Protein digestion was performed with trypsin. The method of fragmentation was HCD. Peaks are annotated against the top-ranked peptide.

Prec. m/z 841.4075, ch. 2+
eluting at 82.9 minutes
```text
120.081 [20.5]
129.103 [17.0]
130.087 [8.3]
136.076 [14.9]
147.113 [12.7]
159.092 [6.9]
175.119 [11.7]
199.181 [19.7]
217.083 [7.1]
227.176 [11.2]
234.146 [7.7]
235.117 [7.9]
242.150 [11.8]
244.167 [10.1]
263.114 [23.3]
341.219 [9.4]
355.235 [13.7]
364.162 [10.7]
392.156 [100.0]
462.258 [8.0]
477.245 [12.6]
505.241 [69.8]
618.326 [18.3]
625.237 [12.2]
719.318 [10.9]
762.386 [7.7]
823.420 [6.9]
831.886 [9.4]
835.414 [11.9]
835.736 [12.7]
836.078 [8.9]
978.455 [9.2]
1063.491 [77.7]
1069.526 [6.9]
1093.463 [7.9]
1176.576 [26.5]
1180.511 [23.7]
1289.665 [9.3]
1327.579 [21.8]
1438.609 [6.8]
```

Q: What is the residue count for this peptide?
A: Residues: 14.

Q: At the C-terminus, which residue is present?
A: Lysine, i.e. K.

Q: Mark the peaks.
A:
y1 +K: 147.11
y2 +S: 234.15
y4 +DI: 462.26
y6 +NW: 762.39
y8 +SE: 978.46
y10 +SD: 1180.51
y11 +F: 1327.58
b2 +IL: 227.18
b3 +Q: 355.24
y1-H2O: 129.10
y1-NH3: 130.09
y12-NH3: 1438.61
y12-H2O²⁺: 719.32
a2: 199.18
Imm-F: 120.08
Imm-W: 159.09

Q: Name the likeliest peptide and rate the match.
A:
- ILQFSDSENWDISK: firm